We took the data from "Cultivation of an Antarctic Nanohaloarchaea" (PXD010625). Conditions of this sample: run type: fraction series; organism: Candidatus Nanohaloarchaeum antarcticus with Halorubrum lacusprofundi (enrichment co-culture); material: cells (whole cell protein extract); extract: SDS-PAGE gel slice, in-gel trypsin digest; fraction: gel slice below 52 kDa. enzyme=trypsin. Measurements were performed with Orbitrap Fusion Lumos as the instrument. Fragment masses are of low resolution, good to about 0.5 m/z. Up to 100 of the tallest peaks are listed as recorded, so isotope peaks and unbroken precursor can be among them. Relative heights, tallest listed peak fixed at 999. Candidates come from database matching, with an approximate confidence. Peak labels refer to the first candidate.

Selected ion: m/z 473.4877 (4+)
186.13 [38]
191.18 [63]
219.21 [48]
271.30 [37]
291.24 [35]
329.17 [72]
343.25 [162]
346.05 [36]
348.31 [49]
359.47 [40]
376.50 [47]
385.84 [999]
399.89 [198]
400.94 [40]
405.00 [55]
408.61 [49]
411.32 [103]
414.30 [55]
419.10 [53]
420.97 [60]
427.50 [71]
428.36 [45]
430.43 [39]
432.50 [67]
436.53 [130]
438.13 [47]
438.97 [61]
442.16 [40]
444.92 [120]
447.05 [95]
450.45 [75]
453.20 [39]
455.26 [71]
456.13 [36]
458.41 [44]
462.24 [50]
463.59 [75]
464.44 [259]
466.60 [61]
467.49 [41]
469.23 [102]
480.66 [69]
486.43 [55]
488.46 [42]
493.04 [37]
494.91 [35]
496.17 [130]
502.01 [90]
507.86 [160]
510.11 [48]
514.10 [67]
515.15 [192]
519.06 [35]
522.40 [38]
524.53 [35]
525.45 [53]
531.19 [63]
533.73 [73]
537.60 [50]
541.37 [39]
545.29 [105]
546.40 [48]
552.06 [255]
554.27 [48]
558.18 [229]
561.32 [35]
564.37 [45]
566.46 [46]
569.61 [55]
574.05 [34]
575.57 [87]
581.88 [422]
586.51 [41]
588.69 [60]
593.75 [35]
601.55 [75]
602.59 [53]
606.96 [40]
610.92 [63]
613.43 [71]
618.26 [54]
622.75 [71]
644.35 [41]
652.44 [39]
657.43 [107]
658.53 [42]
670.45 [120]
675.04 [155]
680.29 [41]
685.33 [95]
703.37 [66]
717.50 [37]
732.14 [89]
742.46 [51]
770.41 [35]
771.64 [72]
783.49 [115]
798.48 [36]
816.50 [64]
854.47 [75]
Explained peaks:
y3 +GSK	291.24
y5 +IH	541.37
y7 +IE	783.49
y8 +A	854.47
y12++	675.04
y14+++ +GH	515.15
y15+++ +E	558.18
y16+++ +A	581.88
b2 +FA	219.21
b3 +E	348.31
b13++	732.14
y4-NH3	411.32
y13+++ or y9++	496.17
y6 or b6	670.45
Ranking:
1) FAEGHKNDHAIEIHGSK with an M+1 precursor (90%)
Calculated mass: 1888.9180 Da
Share of listed intensity explained: 22%
Bonds covered: 9 of 16
Precursor neutral mass: 1889.922 Da (M+1 peak)
Order taken from the database: G4-H5, K6-H9, I11-E12, G15-K17